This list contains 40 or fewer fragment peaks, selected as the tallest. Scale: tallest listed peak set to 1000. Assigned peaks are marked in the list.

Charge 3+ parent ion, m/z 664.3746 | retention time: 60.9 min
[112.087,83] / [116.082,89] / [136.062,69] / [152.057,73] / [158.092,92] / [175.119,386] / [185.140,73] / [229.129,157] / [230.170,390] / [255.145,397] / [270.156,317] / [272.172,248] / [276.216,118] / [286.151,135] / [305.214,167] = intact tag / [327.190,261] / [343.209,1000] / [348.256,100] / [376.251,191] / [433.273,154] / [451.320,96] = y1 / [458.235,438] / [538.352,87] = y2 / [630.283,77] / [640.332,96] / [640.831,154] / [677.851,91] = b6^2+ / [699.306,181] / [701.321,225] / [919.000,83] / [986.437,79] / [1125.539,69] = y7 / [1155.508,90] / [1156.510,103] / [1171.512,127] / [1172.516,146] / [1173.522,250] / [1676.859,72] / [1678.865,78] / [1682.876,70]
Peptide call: (tmtpro)-EK(tmtpro)EDEDVSK(tmtpro) - good, 90%
Mods: a TMTpro tag on the N-terminus, a TMTpro tag on K2 and a TMTpro tag on K9
Chemical formula: C67[13C]21H146N14[15N]6O30
Theoretical neutral mass: 1990.1040 Da
Mass error: -1.0 ppm
Explained intensity: 7%
Backbone bonds with an ion: 4 of 8
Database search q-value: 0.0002
Protein: Sarcoplasmic reticulum histidine-rich calcium-binding protein (HRC, P23327)
Location: 89-97
Species: Homo sapiens
Precursor neutral mass: 1990.102 Da
Order taken from the database: E1-K2, E3-D6

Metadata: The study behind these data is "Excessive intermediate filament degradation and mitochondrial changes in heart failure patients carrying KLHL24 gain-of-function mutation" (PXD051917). The sample under study is from Homo sapiens. Enzyme: trypsin. Fragment spectra were generated by HCD and measured on Orbitrap Exploris 480.